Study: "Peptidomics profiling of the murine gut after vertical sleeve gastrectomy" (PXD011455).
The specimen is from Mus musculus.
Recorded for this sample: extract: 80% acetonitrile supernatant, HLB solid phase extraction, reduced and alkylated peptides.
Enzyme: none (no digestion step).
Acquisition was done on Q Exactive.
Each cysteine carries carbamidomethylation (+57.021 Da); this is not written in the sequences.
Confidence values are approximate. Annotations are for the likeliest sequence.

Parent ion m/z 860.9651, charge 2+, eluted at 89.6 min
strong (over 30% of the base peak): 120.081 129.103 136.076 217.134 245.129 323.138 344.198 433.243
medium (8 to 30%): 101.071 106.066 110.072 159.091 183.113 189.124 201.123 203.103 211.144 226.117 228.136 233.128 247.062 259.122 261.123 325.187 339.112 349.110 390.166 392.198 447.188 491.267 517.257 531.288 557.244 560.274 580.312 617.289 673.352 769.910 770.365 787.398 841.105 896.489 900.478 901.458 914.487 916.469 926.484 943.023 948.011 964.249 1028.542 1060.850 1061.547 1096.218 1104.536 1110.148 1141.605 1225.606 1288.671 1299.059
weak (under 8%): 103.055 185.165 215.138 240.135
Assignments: 189.124 [y2 +VA], 433.243 [y4 +PF], 580.312 [y5 +F], 228.136 [b2 +LN], 325.187 [b3 +P], 617.289 [b5 +YE], 787.398 [b7 +GL], 900.478 [b8 +L], 1141.605 [b10 +LQ], 1288.671 [b11 +F], 770.365 [b7-NH3], 344.198 [PFV internal], 390.166 [PYE internal], 392.198 [FPF internal], 447.188 [PYEG internal], 491.267 [FPFV internal], 560.274 [PYEGL internal], 673.352 [PYEGLL internal], 101.071 [imm. Q], 120.081 [imm. F], 136.076 [imm. Y]
Likeliest peptide: LNPYEGLLLQFPFVA
Reliability: 98%
Other candidates: none in contention
Mods: none | Chemical formula: C85H125N17O21 | Monoisotopic mass: 1719.9236 Da | Precursor mass error: -4.6 ppm | Matched intensity: 42% | Backbone bonds with an ion: 8 of 14 | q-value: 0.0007 | From protein: Amino acid transporter heavy chain SLC3A2 (Slc3a2, P10852) | Position in protein: 512-526 | Species: Mus musculus | Measured neutral mass: 1719.916 Da | Residues whose order the peaks leave open: L1-N2, Y4-E5, G6-L7, L9-Q10, P12-F13, V14-A15